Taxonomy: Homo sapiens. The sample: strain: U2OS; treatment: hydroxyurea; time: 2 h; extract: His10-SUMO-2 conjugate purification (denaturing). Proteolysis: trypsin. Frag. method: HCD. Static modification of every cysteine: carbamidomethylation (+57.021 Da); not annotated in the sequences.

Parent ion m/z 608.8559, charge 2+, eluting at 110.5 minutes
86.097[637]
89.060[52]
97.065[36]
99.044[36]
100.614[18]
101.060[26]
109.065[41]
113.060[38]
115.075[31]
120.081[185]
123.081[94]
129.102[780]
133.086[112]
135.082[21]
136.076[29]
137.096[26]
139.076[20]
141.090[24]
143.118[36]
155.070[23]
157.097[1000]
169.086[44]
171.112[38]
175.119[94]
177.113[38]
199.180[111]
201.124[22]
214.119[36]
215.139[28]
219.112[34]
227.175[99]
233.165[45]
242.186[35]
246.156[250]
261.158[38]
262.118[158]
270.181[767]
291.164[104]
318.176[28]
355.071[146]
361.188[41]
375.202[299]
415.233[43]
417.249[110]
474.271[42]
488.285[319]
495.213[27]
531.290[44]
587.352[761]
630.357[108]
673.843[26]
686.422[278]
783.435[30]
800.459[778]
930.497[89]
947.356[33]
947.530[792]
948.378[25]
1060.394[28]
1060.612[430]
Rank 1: [+43.0058]-ILFNVVLEAR [very strong, 99%]
Mods: carbamylation on the N-terminus | Elemental formula: C56H93N15O15 | Precursor mass error: -0.3 ppm | Organism: Homo sapiens | Precursor neutral mass: 1215.697 Da | Order not fixed by the main ion series: none
Fragment matches: L/I immonium (86.10) | F immonium (120.08) | a1 (129.10) | b1 (157.10) | y1 (175.12) | int(NV) (214.12) | int(LF-CO) (233.17) | a2 (242.19) | y2 (246.16) | int(LF) (261.16) | int(FN) (262.12) | b2 (270.18) | int(FNV) (361.19) | y3 (375.20) | b3 (417.25) | y8^2 (474.27) | y4 (488.29) | b4 (531.29) | y5 (587.35) | b5 (630.36) | y6 (686.42) | y7-NH3 (783.44) | y7 (800.46) | y8-NH3 (930.50) | y8 (947.53) | y9 (1060.61)